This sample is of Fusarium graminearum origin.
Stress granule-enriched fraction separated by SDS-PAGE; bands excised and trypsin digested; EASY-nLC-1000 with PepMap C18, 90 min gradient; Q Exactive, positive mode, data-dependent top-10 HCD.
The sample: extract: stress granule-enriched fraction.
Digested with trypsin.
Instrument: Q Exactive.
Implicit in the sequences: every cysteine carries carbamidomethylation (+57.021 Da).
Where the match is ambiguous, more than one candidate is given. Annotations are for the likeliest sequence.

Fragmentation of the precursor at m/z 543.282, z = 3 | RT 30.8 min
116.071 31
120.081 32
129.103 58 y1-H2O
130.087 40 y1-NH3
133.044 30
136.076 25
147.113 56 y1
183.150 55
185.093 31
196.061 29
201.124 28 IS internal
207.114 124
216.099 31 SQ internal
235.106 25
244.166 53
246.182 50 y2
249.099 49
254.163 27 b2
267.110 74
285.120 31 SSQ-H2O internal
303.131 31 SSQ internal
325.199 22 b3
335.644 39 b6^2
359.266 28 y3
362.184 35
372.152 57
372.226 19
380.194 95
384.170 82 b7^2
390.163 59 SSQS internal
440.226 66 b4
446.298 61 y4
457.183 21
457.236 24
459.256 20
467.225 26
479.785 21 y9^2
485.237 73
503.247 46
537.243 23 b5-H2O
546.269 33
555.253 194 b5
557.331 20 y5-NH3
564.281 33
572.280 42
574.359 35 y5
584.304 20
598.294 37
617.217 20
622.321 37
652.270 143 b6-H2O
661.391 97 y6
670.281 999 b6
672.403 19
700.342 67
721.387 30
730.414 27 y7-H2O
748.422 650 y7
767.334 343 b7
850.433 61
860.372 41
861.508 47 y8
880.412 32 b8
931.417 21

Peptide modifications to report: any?
Negative.

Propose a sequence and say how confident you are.
1) RPADDDPISSQSLVK	99%
Likely co-fragmented peptide: EHLPSMACGFDHPK, 3+, precursor 542.58. Ions: 244.17 (y2); 267.11 (b2); 380.19 (b3); 564.28 (b5); 700.34 (y6); 860.37 (y7); 931.42 (y8)